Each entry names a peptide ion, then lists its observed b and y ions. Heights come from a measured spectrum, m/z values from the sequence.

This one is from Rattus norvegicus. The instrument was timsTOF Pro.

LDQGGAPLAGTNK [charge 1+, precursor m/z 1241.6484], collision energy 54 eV
-----
(362.203, 215) [y3]
(490.262, 333) [y5]
(542.257, 956) [b6]
(700.399, 999) [y7]
(752.394, 548) [b8]
(771.436, 301) [y8]
(823.431, 354) [b9]
(981.500, 279) [b11]
(1013.537, 97) [y11]
-----

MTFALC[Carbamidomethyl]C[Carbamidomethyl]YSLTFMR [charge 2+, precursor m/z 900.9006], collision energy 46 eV
-----
(233.095, 547) [b2]
(306.159, 315) [y2]
(380.164, 987) [b3]
(451.201, 839) [b4]
(453.228, 369) [y3]
(554.276, 642) [y4]
(564.285, 369) [b5]
(667.360, 809) [y5]
(754.392, 999) [y6]
(884.346, 161) [b7]
(917.455, 761) [y7]
(1047.410, 137) [b8]
(1077.486, 375) [y8]
(1237.516, 791) [y9]
(1350.600, 642) [y10]
(1421.637, 268) [y11]
-----

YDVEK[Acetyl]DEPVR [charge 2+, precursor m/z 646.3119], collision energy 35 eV
-----
(279.098, 747) [b2]
(371.240, 636) [y3]
(378.166, 999) [b3]
(500.283, 838) [y4]
(507.209, 596) [b4]
(615.310, 838) [y5]
(677.314, 596) [b5]
(785.415, 858) [y6]
(792.341, 434) [b6]
(914.458, 656) [y7]
(1013.526, 464) [y8]
(1128.553, 111) [y9]
-----

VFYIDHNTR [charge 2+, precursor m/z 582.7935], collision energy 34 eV
-----
(410.207, 675) [b3]
(527.268, 999) [y4]
(642.295, 640) [y5]
(755.379, 376) [y6]
(889.420, 333) [b7]
(918.443, 461) [y7]
(1065.511, 529) [y8]
-----

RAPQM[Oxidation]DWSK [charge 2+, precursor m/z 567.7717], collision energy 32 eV
-----
(228.146, 518) [b2]
(234.145, 854) [y2]
(420.224, 636) [y3]
(453.257, 363) [b4]
(535.251, 463) [y4]
(600.292, 454) [b5]
(682.286, 554) [y5]
(715.319, 999) [b6]
(810.345, 263) [y6]
(901.398, 572) [b7]
(907.398, 82) [y7]
(978.435, 663) [y8]
(988.431, 390) [b8]
-----

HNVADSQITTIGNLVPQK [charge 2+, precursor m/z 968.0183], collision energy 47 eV
-----
(372.224, 364) [y3]
(471.293, 524) [y4]
(537.242, 999) [b5]
(624.274, 407) [b6]
(752.332, 290) [b7]
-----

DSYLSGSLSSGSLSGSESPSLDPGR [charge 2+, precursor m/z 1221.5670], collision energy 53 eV
-----
(329.193, 872) [y3]
(366.130, 492) [b3]
(444.220, 971) [y4]
(741.389, 999) [y7]
(828.421, 802) [y8]
(1619.751, 295) [y17]
-----

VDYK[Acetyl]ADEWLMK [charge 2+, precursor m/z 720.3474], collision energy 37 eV
-----
(215.103, 275) [b2]
(278.153, 340) [y2]
(391.237, 297) [y3]
(548.271, 351) [b4]
(577.317, 351) [y4]
(619.309, 134) [b5]
(706.359, 235) [y5]
(734.336, 239) [b6]
(821.386, 402) [y6]
(863.378, 210) [b7]
(892.423, 999) [y7]
(1049.457, 159) [b8]
(1062.529, 478) [y8]
(1162.542, 221) [b9]
(1225.592, 297) [y9]
(1340.619, 206) [y10]
-----